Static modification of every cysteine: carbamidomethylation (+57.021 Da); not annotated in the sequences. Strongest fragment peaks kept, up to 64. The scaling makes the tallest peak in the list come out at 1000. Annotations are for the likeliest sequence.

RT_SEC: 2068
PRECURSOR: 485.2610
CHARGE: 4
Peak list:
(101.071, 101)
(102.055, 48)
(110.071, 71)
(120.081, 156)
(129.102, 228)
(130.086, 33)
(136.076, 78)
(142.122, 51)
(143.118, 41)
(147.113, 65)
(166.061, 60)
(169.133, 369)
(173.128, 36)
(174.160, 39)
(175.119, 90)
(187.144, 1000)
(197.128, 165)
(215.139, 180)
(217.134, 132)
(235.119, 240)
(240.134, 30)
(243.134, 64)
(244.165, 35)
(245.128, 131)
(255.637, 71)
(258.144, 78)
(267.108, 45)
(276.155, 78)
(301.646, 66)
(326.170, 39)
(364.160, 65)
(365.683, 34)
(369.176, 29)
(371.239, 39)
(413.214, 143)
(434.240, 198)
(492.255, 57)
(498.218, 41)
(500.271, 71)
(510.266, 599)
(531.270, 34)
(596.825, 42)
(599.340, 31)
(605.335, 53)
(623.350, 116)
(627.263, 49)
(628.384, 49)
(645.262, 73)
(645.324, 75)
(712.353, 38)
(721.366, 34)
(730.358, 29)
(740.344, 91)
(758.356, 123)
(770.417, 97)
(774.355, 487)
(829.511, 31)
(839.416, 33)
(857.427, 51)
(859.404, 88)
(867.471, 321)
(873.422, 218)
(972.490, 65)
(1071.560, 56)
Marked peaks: 102.055 = E immonium, 110.071 = H immonium, 120.081 = F immonium, 129.102 = y1-H2O, 130.086 = y1-NH3, 147.113 = y1, 187.144 = a2, 197.128 = b2-H2O, 215.139 = b2, 217.134 = int. PF-CO, 235.119 = int. PH, 243.134 = int. IE, 245.128 = int. PF, 255.637 = y4^2, 258.144 = y2-H2O, 267.108 = int. HE, 276.155 = y2, 326.170 = b3-H2O, 364.160 = int. PHE, 365.683 = b6^2, 413.214 = y3, 434.240 = y7^2, 492.255 = y4-H2O, 500.271 = int. IEEK, 510.266 = y4, 605.335 = y5-H2O, 623.350 = y5, 712.353 = b6-H2O, 721.366 = int. PFLPHE, 730.358 = b6, 770.417 = y6, 859.404 = b7, 867.471 = y7, 972.490 = b8, 1071.560 = b9
Proposed peptide: TIEEKEEIVPFLPHEK (0.99)
PTMs: none | Elemental formula: C89H140N20O28 | Precursor error: +0.2 ppm | Matched intensity: 66% | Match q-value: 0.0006

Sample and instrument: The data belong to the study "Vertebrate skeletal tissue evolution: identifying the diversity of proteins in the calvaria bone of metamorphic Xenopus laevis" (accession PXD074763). Sample from Xenopus laevis. The study characterises the protein composition of calvaria (frontoparietal) bone from metamorphic Xenopus laevis tadpoles, to compare variation between sister proteins produced by gene duplication. Bone matrix proteins were extracted sequentially with guanidine (E1) and then EDTA (E2) and analysed by shotgun proteomics. Sample details: material: calvaria bone (frontoparietal); time: stage NF60 (metamorphic tadpole). The enzyme used for digestion was trypsin. The instrument was Q Exactive HF-X, and the fragmentation method was HCD.